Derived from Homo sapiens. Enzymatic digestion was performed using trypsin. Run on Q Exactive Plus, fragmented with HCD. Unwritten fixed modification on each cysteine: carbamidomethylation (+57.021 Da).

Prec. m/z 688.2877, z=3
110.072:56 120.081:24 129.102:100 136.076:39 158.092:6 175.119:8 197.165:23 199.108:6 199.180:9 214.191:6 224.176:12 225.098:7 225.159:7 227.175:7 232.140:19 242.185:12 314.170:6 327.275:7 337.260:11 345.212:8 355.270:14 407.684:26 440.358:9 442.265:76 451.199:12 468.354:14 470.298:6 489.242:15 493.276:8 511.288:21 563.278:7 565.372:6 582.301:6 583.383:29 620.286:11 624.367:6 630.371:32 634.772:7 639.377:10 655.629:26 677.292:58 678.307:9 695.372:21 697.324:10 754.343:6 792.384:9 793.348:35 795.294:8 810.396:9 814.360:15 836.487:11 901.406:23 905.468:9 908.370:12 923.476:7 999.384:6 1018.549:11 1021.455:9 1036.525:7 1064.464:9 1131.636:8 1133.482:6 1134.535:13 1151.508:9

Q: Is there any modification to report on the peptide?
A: Yes; phosphorylation on S4.

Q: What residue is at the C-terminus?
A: That is arginine (R).

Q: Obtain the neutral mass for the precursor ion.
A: 2061.841 Da, the result of (m/z minus 1.00728) times 3.

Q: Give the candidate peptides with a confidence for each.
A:
- DRQS(ph)LDGFYSHGMGAEGR | very strong

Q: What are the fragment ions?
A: [(175.12, "y1"), (232.14, "y2"), (489.24, "y5"), (620.29, "y6"), (677.29, "y7"), (814.36, "y8"), (407.68, "y8^2+"), (901.41, "y9"), (451.20, "y9^2+"), (1064.46, "y10"), (634.77, "y12^2+"), (795.29, "b6"), (999.38, "b8"), (158.09, "y1-NH3"), (582.30, "b5-H3PO4"), (697.32, "b6-H3PO4"), (754.34, "b7-H3PO4"), (1151.51, "b10-H3PO4"), (655.63, "precursor-H3PO4^3+"), (110.07, "imm(H)"), (120.08, "imm(F)"), (136.08, "imm(Y)")]

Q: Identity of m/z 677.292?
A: m/z 677.292 is y7: the last 7 residues (GMGAEGR), charge 1+.